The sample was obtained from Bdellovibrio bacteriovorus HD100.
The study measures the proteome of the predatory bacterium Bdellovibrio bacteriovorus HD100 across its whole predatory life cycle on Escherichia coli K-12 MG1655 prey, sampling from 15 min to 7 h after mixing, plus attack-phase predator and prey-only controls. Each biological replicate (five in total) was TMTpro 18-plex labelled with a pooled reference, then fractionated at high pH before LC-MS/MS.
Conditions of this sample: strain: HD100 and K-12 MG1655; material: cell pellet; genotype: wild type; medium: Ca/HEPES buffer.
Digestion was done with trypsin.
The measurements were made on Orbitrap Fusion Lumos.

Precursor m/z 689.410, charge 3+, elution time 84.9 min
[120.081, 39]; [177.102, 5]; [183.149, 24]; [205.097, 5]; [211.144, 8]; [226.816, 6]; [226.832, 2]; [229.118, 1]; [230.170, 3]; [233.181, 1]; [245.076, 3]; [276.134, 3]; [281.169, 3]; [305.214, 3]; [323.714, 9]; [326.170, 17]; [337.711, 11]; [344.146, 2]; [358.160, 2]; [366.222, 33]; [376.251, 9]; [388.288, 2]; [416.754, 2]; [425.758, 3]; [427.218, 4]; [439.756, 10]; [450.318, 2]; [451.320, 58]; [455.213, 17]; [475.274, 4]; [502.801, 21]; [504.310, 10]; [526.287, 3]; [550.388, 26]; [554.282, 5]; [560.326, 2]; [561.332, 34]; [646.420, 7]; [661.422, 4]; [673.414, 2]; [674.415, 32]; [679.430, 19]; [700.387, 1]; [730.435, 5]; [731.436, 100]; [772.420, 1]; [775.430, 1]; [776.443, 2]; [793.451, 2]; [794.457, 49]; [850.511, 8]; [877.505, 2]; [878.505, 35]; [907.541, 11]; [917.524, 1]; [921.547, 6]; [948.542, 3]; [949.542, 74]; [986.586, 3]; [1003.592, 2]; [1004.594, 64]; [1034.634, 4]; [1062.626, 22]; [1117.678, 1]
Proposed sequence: [+304.2071]-AQGIGFAIPIDEVK[+304.2071] (confidence 0.99)
Mods: a TMTpro tag on the N-terminus and a TMTpro tag on K14 | Molecular formula: C83[13C]14H158N18[15N]4O26 | Intensity explained: 86% | Protein: Probable periplasmic serine endoprotease DegP-like (algY, Q6MJH7) | Protein positions: 244-257 | Neutral mass: 2065.208 Da | Order taken from the database: none
Fragment assignments:
F immonium 120.081
int GF-CO 177.102
int IP-CO 183.149
int GF 205.097
int IP 211.144
int ID 229.118
int DE 245.076
int GFA 276.134
tag ion 305.214
int PID 326.170
int DEV 344.146
int IDE 358.160
b1 376.251
y1 451.320
int PIDE 455.213
y6(2+) 502.801
b2 504.310
y2 550.388
int PIDEV 554.282
b3 561.332
a4 646.420
y3-H2O 661.422
b4 674.415
y3 679.430
b5 731.436
y4-H2O 776.443
y4 794.457
a6 850.511
b6 878.505
y5 907.541
a7 921.547
b7 949.542
y6-H2O 986.586
y6 1004.594
a8 1034.634
b8 1062.626
y7 1117.678